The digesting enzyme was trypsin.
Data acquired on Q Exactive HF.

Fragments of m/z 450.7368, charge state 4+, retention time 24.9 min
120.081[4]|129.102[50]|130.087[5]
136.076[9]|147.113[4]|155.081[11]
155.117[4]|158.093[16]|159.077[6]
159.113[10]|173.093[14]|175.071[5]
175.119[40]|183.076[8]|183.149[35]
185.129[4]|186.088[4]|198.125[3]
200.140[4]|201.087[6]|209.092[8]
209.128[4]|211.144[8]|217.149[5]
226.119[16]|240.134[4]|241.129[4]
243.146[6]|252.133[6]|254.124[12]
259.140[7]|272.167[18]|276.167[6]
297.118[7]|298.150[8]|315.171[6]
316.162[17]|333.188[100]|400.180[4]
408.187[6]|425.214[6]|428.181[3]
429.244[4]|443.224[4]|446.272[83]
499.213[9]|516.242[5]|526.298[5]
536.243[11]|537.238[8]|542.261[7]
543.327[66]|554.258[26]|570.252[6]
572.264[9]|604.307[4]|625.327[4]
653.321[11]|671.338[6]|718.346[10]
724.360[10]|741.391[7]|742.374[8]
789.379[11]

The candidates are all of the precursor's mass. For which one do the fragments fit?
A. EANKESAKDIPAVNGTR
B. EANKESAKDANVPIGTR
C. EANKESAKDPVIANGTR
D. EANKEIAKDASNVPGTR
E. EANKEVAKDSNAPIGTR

Best fit: E

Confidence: 0.99
Peak annotations:
y1+: 175.119
y2+: 276.167
y3+: 333.188
y4+: 446.272
y5+: 543.327
y5++: 272.167
b2+: 201.087
b4+: 443.224
b5+: 572.264
b6+: 671.338
b7+: 742.374
y1-NH3+: 158.093
y2-NH3+: 259.140
y3-NH3+: 316.162
y4-NH3+: 429.244
y5-NH3+: 526.298
b2-H2O+: 183.076
b3-H2O+: 297.118
b4-H2O+: 425.214
b5-H2O+: 554.258
b6-H2O+: 653.321
b7-H2O+: 724.360
a2+: 173.093
int. GT: 159.077
int. PI-CO: 183.149
int. AN: 186.088
int. AK: 200.140
int. PI: 211.144
int. NK: 243.146